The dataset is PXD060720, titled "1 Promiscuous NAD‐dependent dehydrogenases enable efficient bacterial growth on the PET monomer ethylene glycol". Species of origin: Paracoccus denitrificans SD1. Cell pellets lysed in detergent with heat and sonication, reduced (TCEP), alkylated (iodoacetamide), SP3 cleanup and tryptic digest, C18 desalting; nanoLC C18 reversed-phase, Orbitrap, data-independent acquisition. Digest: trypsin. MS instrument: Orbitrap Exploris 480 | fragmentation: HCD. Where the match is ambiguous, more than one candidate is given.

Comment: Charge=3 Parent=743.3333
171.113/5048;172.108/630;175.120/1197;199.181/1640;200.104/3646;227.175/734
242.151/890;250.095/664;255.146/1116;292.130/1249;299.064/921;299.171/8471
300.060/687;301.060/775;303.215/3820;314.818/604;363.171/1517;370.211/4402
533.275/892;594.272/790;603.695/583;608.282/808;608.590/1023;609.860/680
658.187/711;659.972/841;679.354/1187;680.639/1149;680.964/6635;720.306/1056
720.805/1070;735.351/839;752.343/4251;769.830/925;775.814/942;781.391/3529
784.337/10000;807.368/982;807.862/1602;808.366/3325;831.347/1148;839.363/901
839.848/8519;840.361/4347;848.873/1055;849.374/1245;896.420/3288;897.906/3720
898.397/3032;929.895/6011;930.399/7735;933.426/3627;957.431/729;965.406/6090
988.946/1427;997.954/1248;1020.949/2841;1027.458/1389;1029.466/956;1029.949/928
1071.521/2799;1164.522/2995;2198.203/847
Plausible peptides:
  GIQAYQGAM(ox)QHMDSFEDRK	0.99
Chemical formula: C93H142N28O32S2 | Mass error: -0.3 ppm | Matched intensity: 67% | Backbone bonds with an ion: 11 of 18 | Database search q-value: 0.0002 | Species: Paracoccus denitrificans | Neutral mass: 2226.978 Da | Residues whose order the peaks leave open: G1-I2, G7-A8, M9-Q10, S14-D17, R18-K19
Ions assigned:
| m/z | ion |
|---|---|
| 171.11 | b2+ |
| 172.11 | int QA-CO |
| 200.10 | int QA |
| 242.15 | int IQ |
| 292.13 | int YQ |
| 299.17 | b3+ |
| 303.22 | y2+ |
| 363.17 | int QAY |
| 370.21 | b4+ |
| 533.28 | b5+ |
| 720.31 | y11++ |
| 720.81 | y11++ isotope |
| 752.34 | y13-CH4SO++ |
| 775.81 | y13-NH3++ |
| 781.39 | y6+ |
| 784.34 | y13++ |
| 839.36 | y14-H2O++ |
| 839.85 | y14-NH3++ |
| 896.42 | y7+ |
| 897.91 | y15-CH4SO++ |
| 929.90 | y15++ |
| 930.40 | y15++ isotope |
| 933.43 | y16-CH4SO++ |
| 965.41 | y16++ |
| 1020.95 | y17-NH3++ |
| 1027.46 | y8+ |
| 1029.47 | y17++ |
| 1164.52 | y9+ |